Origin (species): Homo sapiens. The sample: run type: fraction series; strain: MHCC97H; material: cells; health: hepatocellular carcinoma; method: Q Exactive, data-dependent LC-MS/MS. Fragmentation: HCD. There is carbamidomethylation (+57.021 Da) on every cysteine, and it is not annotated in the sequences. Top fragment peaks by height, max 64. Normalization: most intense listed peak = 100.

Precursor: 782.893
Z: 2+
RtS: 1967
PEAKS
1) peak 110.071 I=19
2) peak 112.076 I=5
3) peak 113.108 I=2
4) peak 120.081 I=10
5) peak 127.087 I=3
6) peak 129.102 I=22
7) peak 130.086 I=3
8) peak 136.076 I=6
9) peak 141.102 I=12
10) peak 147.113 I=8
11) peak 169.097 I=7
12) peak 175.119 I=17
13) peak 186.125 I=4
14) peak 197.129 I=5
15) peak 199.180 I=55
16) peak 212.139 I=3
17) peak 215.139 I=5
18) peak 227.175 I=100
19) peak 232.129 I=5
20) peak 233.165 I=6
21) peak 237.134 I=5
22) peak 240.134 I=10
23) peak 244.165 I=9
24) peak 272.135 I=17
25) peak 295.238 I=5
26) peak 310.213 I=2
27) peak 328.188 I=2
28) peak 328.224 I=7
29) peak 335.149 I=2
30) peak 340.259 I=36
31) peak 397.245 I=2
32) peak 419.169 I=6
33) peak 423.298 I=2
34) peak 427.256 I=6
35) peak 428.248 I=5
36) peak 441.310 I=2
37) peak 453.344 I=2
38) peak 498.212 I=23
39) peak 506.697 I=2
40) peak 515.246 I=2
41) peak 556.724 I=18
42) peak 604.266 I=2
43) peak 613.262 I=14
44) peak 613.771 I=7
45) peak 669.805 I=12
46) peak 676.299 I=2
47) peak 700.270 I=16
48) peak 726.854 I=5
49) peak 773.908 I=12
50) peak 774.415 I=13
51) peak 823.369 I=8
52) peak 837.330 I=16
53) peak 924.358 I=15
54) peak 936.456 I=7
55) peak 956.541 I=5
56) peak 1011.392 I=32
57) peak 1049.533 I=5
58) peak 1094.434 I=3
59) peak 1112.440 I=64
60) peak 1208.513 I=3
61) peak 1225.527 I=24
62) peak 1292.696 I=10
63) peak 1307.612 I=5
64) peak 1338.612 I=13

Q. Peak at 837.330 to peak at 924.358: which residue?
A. gap=87.028; residue=serine (S); residue mass=87.032

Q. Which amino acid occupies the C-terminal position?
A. Arginine, i.e. R.

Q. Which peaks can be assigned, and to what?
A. y_1 (175.119), y_2 (335.149), y_3 (498.212), y_5 (700.270), y_6 (837.330), y_6++ (419.169), y_7 (924.358), y_8 (1011.392), y_9 (1112.440), y_9++ (556.724), y_10 (1225.527), y_10++ (613.262), y_11 (1338.612), y_11++ (669.805), b_2 (227.175), b_3 (340.259), b_4 (453.344), y_9-H2O (1094.434), y_10-H2O++ (604.266), a_2 (199.180), internal IT-H2O (197.129), internal IT (215.139), internal LIT-H2O (310.213), internal LIT (328.224), internal LLIT (441.310), H immonium (110.071), Y immonium (136.076)

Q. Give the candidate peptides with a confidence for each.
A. LLLITSSHSDYCR [0.99]